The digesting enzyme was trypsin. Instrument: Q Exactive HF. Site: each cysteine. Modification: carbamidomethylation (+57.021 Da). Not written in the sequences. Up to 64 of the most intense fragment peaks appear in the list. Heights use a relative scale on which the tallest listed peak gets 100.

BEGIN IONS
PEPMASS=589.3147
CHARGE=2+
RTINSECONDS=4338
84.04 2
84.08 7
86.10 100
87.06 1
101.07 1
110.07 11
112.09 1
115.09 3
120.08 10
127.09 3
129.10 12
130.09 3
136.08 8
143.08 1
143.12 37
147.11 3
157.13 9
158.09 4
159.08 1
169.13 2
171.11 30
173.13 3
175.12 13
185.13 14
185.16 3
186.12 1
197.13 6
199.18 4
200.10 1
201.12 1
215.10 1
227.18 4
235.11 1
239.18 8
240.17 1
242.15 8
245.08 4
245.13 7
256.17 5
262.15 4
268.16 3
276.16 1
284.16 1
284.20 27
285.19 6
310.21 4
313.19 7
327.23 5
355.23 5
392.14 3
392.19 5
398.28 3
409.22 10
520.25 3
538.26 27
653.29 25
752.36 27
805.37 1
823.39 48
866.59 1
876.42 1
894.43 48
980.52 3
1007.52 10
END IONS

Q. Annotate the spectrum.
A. 175.12 (y1 +R); 262.15 (y2 +S); 409.22 (y3 +F); 538.26 (y4 +E); 653.29 (y5 +D); 752.36 (y6 +V); 823.39 (y7 +A); 894.43 (y8 +A); 1007.52 (y9 +L); 171.11 (b2 +GL); 284.20 (b3 +L); 355.23 (b4 +A); 158.09 (y1-NH3); 245.13 (y2-NH3); 392.19 (y3-NH3); 520.25 (y4-H2O); 876.42 (y8-H2O); 143.12 (a2); 115.09 (internal-AA-CO); 143.08 (internal-AA); 157.13 (internal-LA-CO); 185.13 (internal-LA); 199.18 (internal-LL-CO); 215.10 (internal-VD); 227.18 (internal-LL); 235.11 (internal-FS); 242.15 (internal-AAV); 245.08 (internal-DE); 256.17 (internal-LAA); 84.04 (Imm-E-H2O); 86.10 (Imm-L/I); 112.09 (Imm-R-NH3); 120.08 (Imm-F)

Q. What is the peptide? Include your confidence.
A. GLLAAVDEFSR 99%

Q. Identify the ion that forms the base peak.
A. Peak m/z 86.10 -> Imm-L/I: the immonium ion of leucine or isoleucine.

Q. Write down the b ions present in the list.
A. b2, b3 and b4.

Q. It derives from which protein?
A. non-specific protein-tyrosine kinase (DPMN_104811, A0A9D4H8F9), residues 1008 to 1018; the same sequence is also encoded elsewhere (other genes: 1).

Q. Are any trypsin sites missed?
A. None present.